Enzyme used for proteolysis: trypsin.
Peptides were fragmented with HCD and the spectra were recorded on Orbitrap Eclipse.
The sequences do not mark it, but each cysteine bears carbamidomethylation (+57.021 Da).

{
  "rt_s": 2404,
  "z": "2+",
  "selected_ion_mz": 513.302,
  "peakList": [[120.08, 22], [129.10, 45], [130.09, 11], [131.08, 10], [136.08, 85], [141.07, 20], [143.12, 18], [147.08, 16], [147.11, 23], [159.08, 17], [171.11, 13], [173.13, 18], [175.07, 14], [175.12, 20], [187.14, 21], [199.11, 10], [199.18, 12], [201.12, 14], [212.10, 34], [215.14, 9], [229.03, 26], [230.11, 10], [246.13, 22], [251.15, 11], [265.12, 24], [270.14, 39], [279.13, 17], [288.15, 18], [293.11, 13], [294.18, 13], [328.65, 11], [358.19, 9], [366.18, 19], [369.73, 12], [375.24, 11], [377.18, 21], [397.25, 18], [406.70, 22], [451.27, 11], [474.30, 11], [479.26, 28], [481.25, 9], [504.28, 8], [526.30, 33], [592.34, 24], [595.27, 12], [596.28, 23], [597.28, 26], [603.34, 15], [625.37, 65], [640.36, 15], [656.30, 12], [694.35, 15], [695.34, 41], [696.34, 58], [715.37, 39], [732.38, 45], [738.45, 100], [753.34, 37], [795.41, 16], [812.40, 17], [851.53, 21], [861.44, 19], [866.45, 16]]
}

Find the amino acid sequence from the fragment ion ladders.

Converting the precursor at m/z 513.302 (2+) to neutral mass gives 1024.589 Da.

y series, reading in from the C-terminus, initial value water plus a proton (19.018):
y1 147.11: +128.09 = K
y3 397.25: +250.14 = perhaps H + L/I (order unknown)
y4 526.30: +129.05 = E
y5 625.37: +99.07 = V
y6 738.45: +113.08 = L/I
y7 851.53: +113.08 = L/I
Final y -> MH+: 174.07 = perhaps S + S

Reading from the N-terminal end, the b series starts at a proton (1.007):
b2 175.07: +174.06 = perhaps S + S
b3 288.15: +113.08 = L/I

The steps fix {174.06}LLVE{250.14}K, where a mass stands for residues that they leave open. Mass does not tell L from I, so L stands for either.

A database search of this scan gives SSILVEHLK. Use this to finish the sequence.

SS accounts for the 174.06 gap (calc. 174.064).
HL accounts for the 250.14 gap (calc. 250.143).
The peptide's calculated mass is 1024.592 Da.

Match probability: 99%
Marked peaks:
129.10: y1-18
130.09: y1-17
147.08: a2
147.11: y1
175.07: b2
270.14: b3-18
288.15: b3
366.18: internal VEH
369.73: y6(2+)
397.25: y3
479.26: internal LVEH
526.30: y4
625.37: y5
738.45: y6
851.53: y7